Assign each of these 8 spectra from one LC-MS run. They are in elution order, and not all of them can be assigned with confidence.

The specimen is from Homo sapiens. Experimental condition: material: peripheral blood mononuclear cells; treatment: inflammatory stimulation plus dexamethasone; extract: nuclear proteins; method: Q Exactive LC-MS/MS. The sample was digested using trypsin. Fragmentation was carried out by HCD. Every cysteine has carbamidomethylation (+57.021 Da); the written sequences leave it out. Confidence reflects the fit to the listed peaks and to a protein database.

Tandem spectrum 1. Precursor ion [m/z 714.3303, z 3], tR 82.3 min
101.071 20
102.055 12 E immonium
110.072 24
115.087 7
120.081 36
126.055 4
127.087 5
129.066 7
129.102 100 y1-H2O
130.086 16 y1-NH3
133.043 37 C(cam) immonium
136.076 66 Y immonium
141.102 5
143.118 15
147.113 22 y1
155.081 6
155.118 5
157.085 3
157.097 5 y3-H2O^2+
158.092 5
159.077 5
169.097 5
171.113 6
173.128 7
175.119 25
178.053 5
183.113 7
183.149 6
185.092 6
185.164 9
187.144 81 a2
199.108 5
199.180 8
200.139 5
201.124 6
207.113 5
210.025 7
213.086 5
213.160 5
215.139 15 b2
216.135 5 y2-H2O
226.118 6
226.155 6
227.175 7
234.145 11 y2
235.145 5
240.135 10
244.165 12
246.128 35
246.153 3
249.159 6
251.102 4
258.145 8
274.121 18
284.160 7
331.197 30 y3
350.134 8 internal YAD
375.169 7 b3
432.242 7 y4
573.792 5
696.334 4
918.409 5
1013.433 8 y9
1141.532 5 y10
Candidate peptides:
- TLCIYADYKSDESYTPSK (very likely, 90%)
Monoisotopic mass: 2139.9671 Da; Bond coverage: 8 of 17; From protein: Anaphase-promoting complex subunit 10 (ANAPC10, Q9UM13); Protein's organism: Homo sapiens

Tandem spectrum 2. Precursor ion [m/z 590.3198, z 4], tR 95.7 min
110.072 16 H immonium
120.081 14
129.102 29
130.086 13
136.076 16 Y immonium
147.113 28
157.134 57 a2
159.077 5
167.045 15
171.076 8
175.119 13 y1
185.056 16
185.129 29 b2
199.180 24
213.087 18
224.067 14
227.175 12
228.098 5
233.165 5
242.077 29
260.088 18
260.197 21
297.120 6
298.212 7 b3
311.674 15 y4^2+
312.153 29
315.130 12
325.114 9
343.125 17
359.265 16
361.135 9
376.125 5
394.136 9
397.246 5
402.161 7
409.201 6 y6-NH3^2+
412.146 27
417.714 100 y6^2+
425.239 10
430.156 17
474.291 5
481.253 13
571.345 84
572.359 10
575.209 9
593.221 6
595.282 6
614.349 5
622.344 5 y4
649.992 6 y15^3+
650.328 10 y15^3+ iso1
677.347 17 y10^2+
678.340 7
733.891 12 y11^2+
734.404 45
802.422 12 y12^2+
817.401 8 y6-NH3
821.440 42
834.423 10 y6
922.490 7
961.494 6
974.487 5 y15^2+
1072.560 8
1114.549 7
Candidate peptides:
- ALLLTDQHLYKLDPDRQYR (near certain, 99%)
Monoisotopic mass: 2357.2492 Da; Bond coverage: 9 of 18; From protein: Unconventional myosin-Ig (MYO1G, B0I1T2); Protein's organism: Homo sapiens

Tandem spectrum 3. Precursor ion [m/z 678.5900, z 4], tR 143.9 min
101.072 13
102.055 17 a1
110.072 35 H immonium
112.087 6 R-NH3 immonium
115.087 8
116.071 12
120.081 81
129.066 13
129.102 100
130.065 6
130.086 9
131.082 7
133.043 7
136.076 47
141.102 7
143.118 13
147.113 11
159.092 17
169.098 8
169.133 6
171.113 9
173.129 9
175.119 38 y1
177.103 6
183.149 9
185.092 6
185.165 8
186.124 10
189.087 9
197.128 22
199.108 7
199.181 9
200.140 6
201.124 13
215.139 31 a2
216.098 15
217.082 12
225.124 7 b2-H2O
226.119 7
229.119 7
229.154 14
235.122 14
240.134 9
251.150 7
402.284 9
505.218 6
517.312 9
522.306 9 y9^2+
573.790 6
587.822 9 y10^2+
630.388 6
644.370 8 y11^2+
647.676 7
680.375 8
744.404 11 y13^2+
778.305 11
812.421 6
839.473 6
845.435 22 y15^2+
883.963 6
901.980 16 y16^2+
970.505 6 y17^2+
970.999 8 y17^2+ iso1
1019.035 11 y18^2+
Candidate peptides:
- ELSEN[Deamidated]TPHLSDEALMGLSVRELNR (likely, 70%)
- ELSENTPHLSDEALMGLSVRELNR with an M+1 precursor (long shot, 20%)
The extra dalton could be deamidation or an isotope peak.
From protein: Transcription factor MafF (MAFF, Q9ULX9); Protein's organism: Homo sapiens

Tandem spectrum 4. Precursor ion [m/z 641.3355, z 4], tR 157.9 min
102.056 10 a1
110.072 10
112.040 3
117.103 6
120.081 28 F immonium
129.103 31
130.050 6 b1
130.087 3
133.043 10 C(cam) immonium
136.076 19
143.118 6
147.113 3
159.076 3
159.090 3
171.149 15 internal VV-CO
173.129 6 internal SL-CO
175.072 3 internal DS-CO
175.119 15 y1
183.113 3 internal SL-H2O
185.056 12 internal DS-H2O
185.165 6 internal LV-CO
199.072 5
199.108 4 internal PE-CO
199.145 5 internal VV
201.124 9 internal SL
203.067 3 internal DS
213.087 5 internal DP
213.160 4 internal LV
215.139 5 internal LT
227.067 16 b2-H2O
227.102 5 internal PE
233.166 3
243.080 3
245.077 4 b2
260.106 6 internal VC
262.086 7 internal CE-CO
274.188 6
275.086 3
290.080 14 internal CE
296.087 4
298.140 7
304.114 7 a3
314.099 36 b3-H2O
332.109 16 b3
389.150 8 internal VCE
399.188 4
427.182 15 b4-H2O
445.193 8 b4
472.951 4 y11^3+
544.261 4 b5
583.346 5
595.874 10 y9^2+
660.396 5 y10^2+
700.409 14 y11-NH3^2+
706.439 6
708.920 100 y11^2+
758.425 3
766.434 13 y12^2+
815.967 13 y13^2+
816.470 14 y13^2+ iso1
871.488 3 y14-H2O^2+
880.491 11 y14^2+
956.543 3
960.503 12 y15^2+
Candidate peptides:
- [Acetyl]-SDSLVVCEVDPELTEKLRKFR (near certain, 99%)
Monoisotopic mass: 2561.3159 Da; Bond coverage: 13 of 20; From protein: Glia maturation factor gamma (GMFG, O60234); Protein's organism: Homo sapiens

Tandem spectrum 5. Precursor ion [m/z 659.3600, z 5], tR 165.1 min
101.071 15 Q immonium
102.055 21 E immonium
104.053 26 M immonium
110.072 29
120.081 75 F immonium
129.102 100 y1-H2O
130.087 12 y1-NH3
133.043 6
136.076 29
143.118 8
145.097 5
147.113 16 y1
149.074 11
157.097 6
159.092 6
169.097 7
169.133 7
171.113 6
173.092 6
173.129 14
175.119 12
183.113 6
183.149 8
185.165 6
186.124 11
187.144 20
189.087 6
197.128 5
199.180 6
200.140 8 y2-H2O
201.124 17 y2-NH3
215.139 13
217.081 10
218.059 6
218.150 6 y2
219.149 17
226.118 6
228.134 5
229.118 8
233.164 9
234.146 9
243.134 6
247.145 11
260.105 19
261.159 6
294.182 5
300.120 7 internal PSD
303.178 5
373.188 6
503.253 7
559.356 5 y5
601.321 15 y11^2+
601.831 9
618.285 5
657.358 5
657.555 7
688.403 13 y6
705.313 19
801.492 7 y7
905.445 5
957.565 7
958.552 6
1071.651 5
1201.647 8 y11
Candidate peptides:
- [Carbamyl]-M[Oxidation]QIFVKTLTGKTITLEVEPSDTIENVKAK (toss-up, 60%)
- other (toss-up, 40%)

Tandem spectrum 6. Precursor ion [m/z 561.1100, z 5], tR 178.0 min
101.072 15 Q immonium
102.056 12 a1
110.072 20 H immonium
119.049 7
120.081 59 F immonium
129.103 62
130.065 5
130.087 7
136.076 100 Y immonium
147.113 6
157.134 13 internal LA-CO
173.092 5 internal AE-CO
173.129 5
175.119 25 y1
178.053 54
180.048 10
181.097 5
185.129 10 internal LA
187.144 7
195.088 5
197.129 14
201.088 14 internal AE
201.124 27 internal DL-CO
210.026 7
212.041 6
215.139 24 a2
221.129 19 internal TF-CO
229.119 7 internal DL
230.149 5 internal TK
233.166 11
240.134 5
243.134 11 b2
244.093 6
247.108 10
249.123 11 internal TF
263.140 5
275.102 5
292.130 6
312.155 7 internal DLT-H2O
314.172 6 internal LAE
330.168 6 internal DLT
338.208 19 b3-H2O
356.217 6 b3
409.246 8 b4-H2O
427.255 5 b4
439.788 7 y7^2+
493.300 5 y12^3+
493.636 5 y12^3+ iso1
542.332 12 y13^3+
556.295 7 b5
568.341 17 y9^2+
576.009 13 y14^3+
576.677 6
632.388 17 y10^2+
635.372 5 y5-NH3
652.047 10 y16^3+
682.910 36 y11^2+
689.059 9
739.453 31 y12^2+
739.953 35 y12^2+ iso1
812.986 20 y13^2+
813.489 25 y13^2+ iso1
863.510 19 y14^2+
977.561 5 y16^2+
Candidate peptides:
- ELLAEYQ[Deamidated]DLTFLTKQEILLAHRR (very likely, 90%)
- ELLAEYQDLTFLTKQEILLAHRR with an M+1 precursor (long shot, 10%)
The extra dalton could be deamidation or an isotope peak.
Monoisotopic mass: 2800.5123 Da; Bond coverage: 13 of 22; From protein: Calcium and integrin-binding protein 1 (CIB1, Q99828); Protein's organism: Homo sapiens

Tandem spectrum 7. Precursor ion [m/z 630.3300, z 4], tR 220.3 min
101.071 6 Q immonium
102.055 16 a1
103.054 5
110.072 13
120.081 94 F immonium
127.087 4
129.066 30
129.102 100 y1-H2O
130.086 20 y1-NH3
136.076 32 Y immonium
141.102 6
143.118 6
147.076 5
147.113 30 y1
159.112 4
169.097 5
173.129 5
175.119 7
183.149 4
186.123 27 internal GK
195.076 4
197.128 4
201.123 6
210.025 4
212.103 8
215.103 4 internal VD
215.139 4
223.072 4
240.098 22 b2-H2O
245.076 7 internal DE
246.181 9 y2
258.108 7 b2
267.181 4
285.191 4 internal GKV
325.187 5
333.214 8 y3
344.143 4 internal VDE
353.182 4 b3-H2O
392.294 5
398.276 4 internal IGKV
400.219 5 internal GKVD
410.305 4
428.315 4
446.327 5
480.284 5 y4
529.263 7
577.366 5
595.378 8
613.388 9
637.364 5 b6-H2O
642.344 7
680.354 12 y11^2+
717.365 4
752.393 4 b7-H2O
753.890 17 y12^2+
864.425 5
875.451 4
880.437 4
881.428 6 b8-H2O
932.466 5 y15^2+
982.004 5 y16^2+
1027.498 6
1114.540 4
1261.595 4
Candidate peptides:
- EQIGKVDEIFGQLRDFYFSVK (very likely, 90%)
Monoisotopic mass: 2517.2904 Da; Bond coverage: 9 of 20; From protein: H/ACA ribonucleoprotein complex subunit 1 (GAR1, Q9NY12); Protein's organism: Homo sapiens

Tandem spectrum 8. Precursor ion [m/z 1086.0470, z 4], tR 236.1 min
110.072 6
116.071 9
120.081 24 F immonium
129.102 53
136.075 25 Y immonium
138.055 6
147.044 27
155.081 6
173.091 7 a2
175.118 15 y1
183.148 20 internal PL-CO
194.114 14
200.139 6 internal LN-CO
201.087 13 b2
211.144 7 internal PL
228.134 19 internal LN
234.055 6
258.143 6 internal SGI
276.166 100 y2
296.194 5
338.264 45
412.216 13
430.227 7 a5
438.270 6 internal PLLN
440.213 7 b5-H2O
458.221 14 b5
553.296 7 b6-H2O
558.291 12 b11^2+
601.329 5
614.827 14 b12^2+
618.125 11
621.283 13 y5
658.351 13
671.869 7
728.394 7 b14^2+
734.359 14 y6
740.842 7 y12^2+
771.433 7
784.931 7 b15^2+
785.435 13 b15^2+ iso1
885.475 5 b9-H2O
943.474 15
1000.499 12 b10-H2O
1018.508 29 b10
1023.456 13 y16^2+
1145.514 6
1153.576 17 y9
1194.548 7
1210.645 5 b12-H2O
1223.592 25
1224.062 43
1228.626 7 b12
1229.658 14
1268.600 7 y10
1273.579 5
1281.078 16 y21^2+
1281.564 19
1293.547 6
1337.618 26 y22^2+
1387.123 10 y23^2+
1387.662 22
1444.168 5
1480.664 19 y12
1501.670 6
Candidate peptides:
- EASGILKGFDPLLNLVLDGTIEYMRDPDDQYKLTEDTR (very likely, 90%)
Monoisotopic mass: 4340.1522 Da; Bond coverage: 17 of 37; From protein: U6 snRNA-associated Sm-like protein LSm7 (LSM7, Q9UK45); Protein's organism: Homo sapiens